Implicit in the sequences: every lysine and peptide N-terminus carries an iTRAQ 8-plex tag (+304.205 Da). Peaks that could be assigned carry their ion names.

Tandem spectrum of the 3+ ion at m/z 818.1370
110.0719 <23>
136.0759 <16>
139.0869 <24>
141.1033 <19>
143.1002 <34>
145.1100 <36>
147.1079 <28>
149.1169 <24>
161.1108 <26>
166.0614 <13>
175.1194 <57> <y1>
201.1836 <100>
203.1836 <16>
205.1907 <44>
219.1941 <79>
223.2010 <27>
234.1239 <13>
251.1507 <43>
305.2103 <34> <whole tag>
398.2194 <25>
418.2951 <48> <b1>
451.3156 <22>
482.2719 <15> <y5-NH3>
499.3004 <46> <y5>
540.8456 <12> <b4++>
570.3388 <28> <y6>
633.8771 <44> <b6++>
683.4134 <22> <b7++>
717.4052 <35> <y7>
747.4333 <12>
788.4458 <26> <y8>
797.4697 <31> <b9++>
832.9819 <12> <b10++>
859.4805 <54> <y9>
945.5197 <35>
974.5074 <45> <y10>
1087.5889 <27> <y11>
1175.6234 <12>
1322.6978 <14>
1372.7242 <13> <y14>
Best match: LKTEGEVLDAAFAPGVAR (confidence 99%)
PTMs: only the fixed ones | Elemental formula: C96[13C]14H182N28[15N]2O32 | Cleavages seen: 11 of 17 | Precursor neutral mass: 2451.389 Da | Residues whose order the peaks leave open: K2-E4, G5-E6, P14-A17

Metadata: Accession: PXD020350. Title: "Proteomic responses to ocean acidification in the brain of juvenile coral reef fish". Sample from Acanthochromis polyacanthus. Proteins were cut into peptides with trypsin. Acquisition was done on Q Exactive HF.